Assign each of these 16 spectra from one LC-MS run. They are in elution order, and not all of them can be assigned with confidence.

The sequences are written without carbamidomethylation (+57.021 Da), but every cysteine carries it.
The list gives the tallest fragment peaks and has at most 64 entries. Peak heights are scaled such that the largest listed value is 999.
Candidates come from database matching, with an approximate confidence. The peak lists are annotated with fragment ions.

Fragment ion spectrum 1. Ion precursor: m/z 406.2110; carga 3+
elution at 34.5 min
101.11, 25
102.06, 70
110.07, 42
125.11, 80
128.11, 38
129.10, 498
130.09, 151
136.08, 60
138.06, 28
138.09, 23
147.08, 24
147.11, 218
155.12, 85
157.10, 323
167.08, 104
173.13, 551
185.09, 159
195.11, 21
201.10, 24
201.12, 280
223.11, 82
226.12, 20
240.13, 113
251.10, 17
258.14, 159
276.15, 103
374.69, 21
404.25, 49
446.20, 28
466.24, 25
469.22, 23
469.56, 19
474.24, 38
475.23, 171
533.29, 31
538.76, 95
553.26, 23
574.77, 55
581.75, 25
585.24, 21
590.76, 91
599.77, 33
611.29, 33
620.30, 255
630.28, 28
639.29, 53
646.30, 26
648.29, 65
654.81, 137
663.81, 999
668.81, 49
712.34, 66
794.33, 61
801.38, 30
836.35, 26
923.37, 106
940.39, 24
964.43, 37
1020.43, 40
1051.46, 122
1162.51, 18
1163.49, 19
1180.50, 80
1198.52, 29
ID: unidentified

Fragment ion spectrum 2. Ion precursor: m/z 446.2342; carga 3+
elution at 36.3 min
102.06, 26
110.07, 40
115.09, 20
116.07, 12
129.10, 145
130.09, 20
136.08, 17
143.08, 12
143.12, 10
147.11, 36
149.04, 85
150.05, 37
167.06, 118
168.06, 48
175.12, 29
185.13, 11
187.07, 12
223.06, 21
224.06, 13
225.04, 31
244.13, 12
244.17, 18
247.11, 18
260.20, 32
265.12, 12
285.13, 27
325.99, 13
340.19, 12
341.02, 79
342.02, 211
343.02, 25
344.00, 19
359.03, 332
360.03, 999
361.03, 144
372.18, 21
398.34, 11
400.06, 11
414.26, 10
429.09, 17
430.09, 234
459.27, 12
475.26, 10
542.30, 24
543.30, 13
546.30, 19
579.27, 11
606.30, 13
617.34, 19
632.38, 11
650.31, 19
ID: unassigned

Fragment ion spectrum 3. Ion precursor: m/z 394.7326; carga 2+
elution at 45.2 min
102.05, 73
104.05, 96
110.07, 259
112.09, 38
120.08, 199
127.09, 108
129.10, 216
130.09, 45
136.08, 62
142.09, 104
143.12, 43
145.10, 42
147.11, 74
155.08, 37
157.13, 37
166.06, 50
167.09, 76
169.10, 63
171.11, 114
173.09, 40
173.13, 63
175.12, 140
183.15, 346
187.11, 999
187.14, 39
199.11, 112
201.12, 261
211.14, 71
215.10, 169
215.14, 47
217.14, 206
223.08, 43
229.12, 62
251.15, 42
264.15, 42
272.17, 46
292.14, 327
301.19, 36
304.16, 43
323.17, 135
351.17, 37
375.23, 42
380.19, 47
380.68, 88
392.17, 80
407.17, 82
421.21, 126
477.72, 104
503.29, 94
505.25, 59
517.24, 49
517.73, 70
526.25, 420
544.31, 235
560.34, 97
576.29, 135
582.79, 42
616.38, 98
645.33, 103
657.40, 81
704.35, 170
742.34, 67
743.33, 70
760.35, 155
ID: unidentified

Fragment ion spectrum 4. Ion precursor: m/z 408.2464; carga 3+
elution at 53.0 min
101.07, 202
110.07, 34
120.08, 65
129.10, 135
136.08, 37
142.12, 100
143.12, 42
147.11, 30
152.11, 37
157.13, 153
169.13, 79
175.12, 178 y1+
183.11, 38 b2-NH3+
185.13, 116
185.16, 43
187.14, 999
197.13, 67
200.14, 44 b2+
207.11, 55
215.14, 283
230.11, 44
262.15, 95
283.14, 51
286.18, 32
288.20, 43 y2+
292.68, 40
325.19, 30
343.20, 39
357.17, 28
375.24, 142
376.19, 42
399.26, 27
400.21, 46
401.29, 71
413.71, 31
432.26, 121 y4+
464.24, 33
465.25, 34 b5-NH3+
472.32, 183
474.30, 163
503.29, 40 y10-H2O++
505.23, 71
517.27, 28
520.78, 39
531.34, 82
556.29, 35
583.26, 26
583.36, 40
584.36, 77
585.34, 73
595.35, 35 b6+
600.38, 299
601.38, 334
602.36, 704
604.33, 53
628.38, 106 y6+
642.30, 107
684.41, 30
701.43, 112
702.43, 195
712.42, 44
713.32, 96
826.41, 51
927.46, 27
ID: AKPANLPVSGLR (0.75); else something unlisted (0.25)
Further peaks fit a co-eluting peptide: IALTLAHEGSGR [z=3] - b2+ 185.13, b4+ 399.26, y5+ 505.23, y6+ 642.30, y8+ 826.41, y9+ 927.46

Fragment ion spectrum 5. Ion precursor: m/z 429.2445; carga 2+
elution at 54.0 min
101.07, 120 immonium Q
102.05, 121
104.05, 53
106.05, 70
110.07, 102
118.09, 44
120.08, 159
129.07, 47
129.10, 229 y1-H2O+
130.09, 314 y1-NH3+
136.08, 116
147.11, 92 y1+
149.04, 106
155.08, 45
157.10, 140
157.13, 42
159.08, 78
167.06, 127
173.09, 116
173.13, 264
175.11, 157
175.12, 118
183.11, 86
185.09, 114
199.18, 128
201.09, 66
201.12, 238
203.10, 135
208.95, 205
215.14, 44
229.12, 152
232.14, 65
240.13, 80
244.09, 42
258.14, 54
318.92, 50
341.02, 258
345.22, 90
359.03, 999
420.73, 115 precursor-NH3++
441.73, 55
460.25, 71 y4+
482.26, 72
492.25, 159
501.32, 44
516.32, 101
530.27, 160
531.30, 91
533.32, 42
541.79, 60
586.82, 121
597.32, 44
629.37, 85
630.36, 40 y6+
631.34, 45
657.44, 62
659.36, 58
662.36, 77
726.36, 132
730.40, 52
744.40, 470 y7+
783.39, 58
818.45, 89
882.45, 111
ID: LNAVQQGK (0.70); else VEAGVAVGR (0.05); else something unlisted (0.25)
More than one sequence is compatible with the scan.

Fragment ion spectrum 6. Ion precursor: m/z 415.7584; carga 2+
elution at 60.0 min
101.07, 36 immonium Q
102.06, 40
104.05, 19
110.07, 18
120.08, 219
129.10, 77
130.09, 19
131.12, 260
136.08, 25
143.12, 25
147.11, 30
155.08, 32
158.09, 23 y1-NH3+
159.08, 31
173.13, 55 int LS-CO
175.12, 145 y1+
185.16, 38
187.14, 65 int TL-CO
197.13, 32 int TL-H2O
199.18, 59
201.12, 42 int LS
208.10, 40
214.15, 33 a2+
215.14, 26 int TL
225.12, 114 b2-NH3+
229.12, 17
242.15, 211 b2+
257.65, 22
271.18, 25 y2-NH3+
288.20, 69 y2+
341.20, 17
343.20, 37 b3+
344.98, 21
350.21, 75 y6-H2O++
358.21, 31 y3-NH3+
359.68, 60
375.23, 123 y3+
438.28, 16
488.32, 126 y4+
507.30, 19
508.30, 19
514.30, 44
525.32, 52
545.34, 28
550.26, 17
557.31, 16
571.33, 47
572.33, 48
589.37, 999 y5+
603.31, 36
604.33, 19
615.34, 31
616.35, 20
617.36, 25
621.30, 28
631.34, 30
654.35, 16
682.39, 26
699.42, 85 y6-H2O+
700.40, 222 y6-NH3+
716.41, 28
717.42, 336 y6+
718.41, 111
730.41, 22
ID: IQTLSLR (0.95)

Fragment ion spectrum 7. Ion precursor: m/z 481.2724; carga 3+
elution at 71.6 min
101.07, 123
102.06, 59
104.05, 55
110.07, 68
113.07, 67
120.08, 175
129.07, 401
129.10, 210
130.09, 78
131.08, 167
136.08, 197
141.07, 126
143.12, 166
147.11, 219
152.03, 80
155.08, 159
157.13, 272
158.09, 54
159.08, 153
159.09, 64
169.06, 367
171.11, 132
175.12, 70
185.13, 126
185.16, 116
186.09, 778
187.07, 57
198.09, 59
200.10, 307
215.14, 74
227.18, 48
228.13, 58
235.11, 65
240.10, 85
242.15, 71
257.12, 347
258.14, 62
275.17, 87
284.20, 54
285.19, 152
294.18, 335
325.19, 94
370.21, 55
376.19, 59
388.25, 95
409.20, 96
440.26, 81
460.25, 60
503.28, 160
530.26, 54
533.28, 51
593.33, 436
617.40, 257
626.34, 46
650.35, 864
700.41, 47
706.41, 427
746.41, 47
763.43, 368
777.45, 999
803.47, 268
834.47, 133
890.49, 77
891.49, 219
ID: unknown
Part of the spectrum fits: AGAIFDIQK [z=2] - b2+ 129.07, y1+ 147.11, b3+ 200.10, y2+ 275.17, y3+ 388.25, y4+ 503.28, y5+ 650.35, y6+ 763.43, y7+ 834.47, y8+ 891.49

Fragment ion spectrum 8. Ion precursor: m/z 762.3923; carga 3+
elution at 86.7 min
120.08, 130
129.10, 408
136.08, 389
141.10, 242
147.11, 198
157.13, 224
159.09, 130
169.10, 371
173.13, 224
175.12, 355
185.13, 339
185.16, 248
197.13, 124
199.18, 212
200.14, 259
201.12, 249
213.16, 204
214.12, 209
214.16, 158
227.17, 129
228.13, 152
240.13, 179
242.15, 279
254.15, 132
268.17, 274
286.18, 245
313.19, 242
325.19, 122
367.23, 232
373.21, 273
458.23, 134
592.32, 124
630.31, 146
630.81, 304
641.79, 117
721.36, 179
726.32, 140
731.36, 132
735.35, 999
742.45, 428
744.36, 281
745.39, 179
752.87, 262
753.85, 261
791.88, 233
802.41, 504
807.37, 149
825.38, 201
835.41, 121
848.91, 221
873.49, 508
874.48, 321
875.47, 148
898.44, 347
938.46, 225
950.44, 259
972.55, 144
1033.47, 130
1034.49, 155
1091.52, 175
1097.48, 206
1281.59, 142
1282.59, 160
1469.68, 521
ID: no confident match

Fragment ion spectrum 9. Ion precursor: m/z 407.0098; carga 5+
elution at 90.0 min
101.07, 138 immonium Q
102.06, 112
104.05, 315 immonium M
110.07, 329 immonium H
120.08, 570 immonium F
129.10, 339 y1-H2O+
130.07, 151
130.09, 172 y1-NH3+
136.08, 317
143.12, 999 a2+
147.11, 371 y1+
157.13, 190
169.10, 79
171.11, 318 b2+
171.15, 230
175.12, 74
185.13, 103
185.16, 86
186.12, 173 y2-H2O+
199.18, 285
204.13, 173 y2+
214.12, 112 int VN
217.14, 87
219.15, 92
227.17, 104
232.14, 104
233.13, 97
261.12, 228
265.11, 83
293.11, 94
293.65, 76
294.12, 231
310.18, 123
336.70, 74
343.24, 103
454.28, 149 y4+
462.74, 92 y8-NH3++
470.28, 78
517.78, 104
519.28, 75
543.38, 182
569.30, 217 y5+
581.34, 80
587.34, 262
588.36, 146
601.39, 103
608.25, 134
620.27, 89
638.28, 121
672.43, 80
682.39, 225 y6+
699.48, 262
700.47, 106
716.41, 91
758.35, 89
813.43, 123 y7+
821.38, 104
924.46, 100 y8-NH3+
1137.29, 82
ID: AVVNVHHFADQMLDHLGK (0.90)

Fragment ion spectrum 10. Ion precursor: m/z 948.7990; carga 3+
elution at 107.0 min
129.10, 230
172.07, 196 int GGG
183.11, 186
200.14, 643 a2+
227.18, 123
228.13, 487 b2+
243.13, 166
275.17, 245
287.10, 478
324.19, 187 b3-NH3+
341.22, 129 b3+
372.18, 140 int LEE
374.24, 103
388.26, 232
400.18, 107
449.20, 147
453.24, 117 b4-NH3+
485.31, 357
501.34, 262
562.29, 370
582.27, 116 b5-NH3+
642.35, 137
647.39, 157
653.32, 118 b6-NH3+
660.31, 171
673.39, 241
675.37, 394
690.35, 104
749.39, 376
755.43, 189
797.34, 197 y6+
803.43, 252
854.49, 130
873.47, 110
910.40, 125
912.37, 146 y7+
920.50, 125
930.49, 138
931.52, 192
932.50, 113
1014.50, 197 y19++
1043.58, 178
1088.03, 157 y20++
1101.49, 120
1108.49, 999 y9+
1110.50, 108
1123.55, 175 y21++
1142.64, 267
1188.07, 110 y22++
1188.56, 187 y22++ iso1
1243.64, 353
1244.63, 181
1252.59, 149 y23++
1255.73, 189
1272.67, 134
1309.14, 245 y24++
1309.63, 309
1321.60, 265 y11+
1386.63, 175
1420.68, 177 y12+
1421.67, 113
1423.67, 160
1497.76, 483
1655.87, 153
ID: QVLEEAFSGGGVHLVNVPVDYSENER (0.90)
Further peaks fit a co-eluting peptide: IKADDVIVIDNLVAAEAK [z=2] - b6+ 642.35, b7+ 755.43, b8+ 854.49, y9+ 930.49, y10+ 1043.58, y11+ 1142.64, y12+ 1255.73, y16+ 1655.87

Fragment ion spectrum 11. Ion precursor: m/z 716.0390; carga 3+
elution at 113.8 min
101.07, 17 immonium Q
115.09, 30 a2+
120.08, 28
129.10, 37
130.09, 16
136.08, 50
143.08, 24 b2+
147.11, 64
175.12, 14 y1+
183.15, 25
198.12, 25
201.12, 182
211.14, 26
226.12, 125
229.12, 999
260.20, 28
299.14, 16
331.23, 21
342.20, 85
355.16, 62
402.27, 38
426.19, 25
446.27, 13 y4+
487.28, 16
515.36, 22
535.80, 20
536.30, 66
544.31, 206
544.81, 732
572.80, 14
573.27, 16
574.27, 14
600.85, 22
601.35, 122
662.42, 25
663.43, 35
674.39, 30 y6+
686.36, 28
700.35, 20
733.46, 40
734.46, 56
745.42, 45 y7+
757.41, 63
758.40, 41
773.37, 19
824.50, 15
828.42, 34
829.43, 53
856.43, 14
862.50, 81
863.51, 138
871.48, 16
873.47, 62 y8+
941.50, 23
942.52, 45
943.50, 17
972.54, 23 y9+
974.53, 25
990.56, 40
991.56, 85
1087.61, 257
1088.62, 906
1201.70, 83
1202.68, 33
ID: AAASTLDDLGSATVQADIASLR (0.80); else something unlisted (0.20)
Further peaks fit a co-eluting peptide: VEIPQEAFIAALK [z=2] - y1+ 147.11, b2+ 229.12, y2+ 260.20, y3+ 331.23, b3+ 342.20, y4+ 402.27, y5+ 515.36, y6+ 662.42, y7+ 733.46, y8+ 862.50, y9+ 990.56, y10+ 1087.61

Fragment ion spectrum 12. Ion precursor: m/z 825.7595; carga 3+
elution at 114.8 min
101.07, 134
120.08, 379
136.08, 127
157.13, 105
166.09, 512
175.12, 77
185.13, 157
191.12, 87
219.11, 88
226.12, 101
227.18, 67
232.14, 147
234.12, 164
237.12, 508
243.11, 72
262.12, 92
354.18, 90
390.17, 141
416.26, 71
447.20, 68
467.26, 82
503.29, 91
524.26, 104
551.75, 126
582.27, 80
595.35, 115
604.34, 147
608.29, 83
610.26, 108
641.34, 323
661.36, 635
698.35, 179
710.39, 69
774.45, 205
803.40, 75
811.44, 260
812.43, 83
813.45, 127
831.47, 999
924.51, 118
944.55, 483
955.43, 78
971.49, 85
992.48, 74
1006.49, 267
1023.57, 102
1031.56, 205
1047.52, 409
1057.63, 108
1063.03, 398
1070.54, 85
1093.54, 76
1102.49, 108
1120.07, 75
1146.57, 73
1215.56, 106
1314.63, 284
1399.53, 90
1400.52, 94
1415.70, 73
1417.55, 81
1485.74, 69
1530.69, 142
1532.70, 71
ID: none found
Part of the spectrum fits: NFQGYTTDDCNTLIGLGTSAIGR [z=3] - y1+ 175.12, y2+ 232.14, b2+ 262.12, b3+ 390.17, y4+ 416.26, y5+ 503.29, y6+ 604.34, b5+ 610.26, y7+ 661.36, y8+ 774.45, y9+ 831.47, y10+ 944.55, y11+ 1057.63

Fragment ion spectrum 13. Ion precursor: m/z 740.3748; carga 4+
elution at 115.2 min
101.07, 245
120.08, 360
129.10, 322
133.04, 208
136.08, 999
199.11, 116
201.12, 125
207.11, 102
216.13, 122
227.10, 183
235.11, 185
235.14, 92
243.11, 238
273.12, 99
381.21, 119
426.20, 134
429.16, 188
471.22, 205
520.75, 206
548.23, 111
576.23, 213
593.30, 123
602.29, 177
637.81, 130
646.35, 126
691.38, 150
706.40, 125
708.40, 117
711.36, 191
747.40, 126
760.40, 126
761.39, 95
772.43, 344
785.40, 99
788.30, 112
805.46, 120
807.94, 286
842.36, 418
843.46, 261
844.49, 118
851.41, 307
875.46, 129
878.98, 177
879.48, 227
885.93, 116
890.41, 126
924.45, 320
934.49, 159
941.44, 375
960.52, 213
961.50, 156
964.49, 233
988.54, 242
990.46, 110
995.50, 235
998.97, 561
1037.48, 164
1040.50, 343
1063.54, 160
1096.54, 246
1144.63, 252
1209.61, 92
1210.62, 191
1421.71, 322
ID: unknown
Part of the spectrum fits: NQIDQGADVVYAAAGATGLGVLQTAADNKK [z=4] - b2+ 243.11, b4+ 471.22, y6+ 646.35, y7+ 747.40, b8+ 842.36, b9+ 941.44, y9+ 988.54, b10+ 1040.50, y11+ 1144.63

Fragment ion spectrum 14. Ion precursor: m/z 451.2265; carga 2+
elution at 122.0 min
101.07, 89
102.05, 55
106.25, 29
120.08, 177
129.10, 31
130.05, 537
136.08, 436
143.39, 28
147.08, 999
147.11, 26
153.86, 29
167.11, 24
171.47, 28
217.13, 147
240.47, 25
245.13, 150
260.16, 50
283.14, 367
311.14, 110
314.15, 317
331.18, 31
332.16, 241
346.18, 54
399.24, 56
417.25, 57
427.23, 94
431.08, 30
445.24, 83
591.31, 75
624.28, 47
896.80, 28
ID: not identified

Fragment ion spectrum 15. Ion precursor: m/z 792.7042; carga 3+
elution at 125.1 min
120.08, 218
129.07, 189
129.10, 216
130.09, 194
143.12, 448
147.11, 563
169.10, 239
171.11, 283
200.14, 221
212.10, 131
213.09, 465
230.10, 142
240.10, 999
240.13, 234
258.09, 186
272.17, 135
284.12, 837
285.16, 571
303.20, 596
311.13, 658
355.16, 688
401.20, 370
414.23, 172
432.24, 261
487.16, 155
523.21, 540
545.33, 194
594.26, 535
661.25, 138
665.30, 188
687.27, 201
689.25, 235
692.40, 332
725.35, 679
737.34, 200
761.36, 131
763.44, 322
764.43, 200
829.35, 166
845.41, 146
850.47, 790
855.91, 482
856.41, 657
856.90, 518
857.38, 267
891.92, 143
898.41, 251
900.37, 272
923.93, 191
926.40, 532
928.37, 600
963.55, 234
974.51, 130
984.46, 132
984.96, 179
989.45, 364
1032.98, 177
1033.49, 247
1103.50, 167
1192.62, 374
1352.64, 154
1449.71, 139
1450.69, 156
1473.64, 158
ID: none found

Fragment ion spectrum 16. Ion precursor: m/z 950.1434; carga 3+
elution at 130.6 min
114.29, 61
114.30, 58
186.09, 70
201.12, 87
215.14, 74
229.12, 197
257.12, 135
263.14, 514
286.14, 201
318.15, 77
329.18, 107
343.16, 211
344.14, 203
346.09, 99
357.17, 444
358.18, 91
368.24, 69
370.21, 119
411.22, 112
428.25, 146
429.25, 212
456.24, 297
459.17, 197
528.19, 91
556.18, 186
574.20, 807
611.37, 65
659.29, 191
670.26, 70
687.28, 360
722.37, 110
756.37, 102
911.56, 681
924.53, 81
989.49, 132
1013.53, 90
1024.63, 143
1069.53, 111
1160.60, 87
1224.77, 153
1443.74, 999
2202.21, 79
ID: unassigned

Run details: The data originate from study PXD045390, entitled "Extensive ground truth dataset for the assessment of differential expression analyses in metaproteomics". enzyme=trypsin. MS instrument: Orbitrap Exploris 480 | fragmentation: HCD.